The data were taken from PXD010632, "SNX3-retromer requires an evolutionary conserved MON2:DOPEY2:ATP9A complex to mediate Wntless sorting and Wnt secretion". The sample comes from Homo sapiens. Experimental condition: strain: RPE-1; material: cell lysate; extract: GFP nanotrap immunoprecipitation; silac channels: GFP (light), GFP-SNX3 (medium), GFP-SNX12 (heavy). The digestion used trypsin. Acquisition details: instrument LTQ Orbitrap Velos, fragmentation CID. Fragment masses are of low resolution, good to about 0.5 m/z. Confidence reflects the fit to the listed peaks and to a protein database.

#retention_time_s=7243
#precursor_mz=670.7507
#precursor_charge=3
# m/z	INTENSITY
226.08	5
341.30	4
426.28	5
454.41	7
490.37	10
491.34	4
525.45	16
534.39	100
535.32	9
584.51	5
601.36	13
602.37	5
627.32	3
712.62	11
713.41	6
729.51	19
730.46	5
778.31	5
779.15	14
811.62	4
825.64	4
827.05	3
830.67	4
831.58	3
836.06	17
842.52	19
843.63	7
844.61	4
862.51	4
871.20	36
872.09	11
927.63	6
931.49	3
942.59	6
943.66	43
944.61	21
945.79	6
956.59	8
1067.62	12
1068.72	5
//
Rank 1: VGIALK(+4)PFLPQLQTTFTK(+4) (confident)
PTMs: a SILAC label on K6 and a SILAC label on K18 | Elemental formula: C96H148[2H]8N22O24 | Theoretical neutral mass: 2009.2165 Da | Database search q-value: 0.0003 | Protein match: Stalled ribosome sensor GCN1 (GCN1, Q92616) | Residues: 2337-2354
Fragment matches: 534.39 = y(9)²⁺, 943.66 = b(9), 871.20 = y(15)²⁺, 944.61 = b(9) M+1, 842.52 = y(7), 729.51 = y(6), 525.45 = y(9)-H2O²⁺, 779.15 = y(13)²⁺, 601.36 = y(5), 1067.62 = y(9), 843.63 = y(7) M+1, 454.41 = b(5), 927.63 = y(16)²⁺, 1068.72 = y(9) M+1, 602.37 = y(5) M+1, 730.46 = y(6) M+1, 426.28 = a(5), 830.67 = b(8), 341.30 = b(4)